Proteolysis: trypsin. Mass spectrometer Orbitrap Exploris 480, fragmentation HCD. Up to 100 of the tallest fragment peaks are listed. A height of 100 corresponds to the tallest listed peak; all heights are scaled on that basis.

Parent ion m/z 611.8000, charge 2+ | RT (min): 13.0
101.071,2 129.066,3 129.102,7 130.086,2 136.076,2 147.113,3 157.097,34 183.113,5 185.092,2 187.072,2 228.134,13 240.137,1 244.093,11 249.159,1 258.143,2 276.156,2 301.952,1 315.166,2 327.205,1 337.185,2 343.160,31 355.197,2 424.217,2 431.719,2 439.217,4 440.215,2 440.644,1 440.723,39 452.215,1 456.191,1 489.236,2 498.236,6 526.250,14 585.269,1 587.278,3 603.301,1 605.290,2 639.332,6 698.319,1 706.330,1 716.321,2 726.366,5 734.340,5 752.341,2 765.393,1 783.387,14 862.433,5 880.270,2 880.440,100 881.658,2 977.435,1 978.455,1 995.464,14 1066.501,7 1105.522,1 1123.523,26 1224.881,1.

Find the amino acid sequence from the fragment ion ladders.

Precursor at m/z 611.8000 and 2+, hence neutral mass 1221.585 Da.

y series, C-terminal residue first, counted from water plus a proton (19.018):
y1 147.113: +128.095 = K
y2 276.156: +129.043 = E
y3 439.217: +163.061 = Y
y4 526.250: +87.033 = S
y5 639.332: +113.082 = L/I
y6 726.366: +87.034 = S
y7 783.387: +57.021 = G
y8 880.440: +97.053 = P
y9 995.464: +115.024 = D
y10 1066.501: +71.037 = A
y11 1123.523: +57.022 = G
Delta mass, final y ion to intact peptide (MH+): 99.07 = V

b series read N-terminus first; origin at a proton (1.007):
b ion 157.097: +156.090 = a gap that may be R, or G + V (this step gives no order)
b ion 228.134: +71.037 = A
b ion 343.160: +115.026 = D
b ion 440.215: +97.055 = P

Match: VGADPGSISYEK, calculated mass 1221.588 Da. These steps cannot tell L from I.

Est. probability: 99%
Peak identities: int GA-CO = 101.071, int GA = 129.066, a(2) = 129.102, y(1)-NH3 = 130.086, immonium Y = 136.076, y(1) = 147.113, b(2) = 157.097, int AD = 187.072, b(3) = 228.134, int GAD = 244.093, y(2)-H2O = 258.143, y(2) = 276.156, a(4) = 315.166, b(4) = 343.160, int PGSI = 355.197, y(8)-H2O 2+ = 431.719, y(3) = 439.217, b(5) = 440.215, y(8) 2+ = 440.723, y(9)-H2O 2+ = 489.236, y(9) 2+ = 498.236, y(4) = 526.250, int PGSISY = 605.290, y(5) = 639.332, y(6) = 726.366, y(7) = 783.387, y(8)-H2O = 862.433, y(8) = 880.440, y(9) = 995.464, y(10) = 1066.501, y(11)-H2O = 1105.522, y(11) = 1123.523